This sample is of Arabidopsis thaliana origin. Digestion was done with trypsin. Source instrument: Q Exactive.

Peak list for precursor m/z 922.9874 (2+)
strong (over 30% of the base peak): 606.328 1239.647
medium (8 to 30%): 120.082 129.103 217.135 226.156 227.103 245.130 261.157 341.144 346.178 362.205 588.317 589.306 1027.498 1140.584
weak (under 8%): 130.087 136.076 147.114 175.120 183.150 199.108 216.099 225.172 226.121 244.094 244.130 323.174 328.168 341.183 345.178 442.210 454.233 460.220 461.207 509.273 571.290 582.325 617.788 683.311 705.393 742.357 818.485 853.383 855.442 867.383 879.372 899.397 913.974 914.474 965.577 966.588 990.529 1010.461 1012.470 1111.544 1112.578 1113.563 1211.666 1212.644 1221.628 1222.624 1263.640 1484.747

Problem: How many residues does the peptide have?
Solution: It has 16 residues.

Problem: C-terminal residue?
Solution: Lysine (K)

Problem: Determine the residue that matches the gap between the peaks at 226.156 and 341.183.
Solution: Peak-to-peak difference 115.027; matches aspartate (D), residue mass 115.027.

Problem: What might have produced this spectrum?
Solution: KPDQLC(cam)LGDLVPFTNK (99%)

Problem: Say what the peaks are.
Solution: 120.082 [imm. F], 129.103 [y1-H2O], 130.087 [y1-NH3], 147.114 [y1], 216.099 [internal-TN], 217.135 [internal-PF-CO], 226.156 [b2], 244.094 [internal-DQ], 244.130 [y2-NH3], 245.130 [internal-PF], 261.157 [y2], 323.174 [b3-H2O], 328.168 [internal-PFT-H2O], 341.144 [internal-PDQ], 341.183 [b3], 345.178 [y3-NH3], 346.178 [internal-PFT], 362.205 [y3], 454.233 [internal-PDQL], 460.220 [internal-PFTN], 509.273 [y4], 582.325 [b5], 588.317 [y5-H2O], 589.306 [y5-NH3], 606.328 [y5], 705.393 [y6], 742.357 [b6], 818.485 [y7], 855.442 [b7], 913.974 [precursor-H2O^2], 914.474 [precursor-NH3^2], 990.529 [y9], 1010.461 [b9-NH3], 1027.498 [b9], 1112.578 [a10], 1140.584 [b10], 1221.628 [b11-H2O], 1222.624 [b11-NH3], 1239.647 [b11], 1263.640 [y11]

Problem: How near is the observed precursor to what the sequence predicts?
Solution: The deviation from the calculated m/z of 922.9824 is +5.4 ppm.

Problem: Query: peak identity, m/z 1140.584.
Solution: For m/z 1140.584, the assignment is b10: the first 10 residues (KPDQLCLGDL), charge 1+.